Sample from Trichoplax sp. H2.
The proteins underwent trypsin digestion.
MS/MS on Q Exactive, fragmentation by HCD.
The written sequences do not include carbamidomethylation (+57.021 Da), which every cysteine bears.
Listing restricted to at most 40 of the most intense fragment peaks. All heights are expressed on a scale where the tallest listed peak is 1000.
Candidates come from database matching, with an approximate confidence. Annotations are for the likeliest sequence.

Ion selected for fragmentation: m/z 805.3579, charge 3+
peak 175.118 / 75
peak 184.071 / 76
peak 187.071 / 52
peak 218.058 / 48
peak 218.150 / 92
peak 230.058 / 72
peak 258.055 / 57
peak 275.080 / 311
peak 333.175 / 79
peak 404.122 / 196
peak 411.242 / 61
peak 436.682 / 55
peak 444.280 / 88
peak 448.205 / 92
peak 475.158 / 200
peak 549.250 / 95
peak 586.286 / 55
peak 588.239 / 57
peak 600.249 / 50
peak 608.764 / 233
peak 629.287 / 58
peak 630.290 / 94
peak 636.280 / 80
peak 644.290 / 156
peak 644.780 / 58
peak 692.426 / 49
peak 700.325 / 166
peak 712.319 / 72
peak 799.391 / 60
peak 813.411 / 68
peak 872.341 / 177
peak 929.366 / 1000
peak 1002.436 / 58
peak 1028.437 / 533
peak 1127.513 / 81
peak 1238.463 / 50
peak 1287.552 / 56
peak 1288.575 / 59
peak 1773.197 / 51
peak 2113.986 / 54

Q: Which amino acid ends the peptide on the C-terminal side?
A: Lysine [K].

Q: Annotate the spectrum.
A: [(218.150, "y2 +AK"), (333.175, "y3 +D"), (448.205, "y4 +D"), (549.250, "y5 +T"), (712.319, "y6 +Y"), (872.341, "y7 +C"), (436.682, "y7++"), (929.366, "y8 +G"), (1028.437, "y9 +V"), (1127.513, "y10 +V"), (275.080, "b2 +CN"), (404.122, "b3 +E"), (475.158, "b4 +A"), (588.239, "b5 +I"), (1002.436, "b9"), (608.764, "b11++ +VD"), (1287.552, "b12 +A"), (644.290, "b12++"), (258.055, "b2-NH3"), (600.249, "b11-NH3++"), (187.071, "internal DA"), (218.058, "internal GC")]

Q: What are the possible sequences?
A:
* CNEAINKGDVDAVVGCYTDDAK: 0.99

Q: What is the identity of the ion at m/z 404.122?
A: The ion b3 accounts for m/z 404.122: the first 3 residues (CNE), charge 1+.

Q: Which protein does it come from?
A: DUF4440 domain-containing protein (TRIADDRAFT_63889, B3RW04, Trichoplax adhaerens), residues 15 to 36.

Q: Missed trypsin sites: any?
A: 1 left uncut: after K7.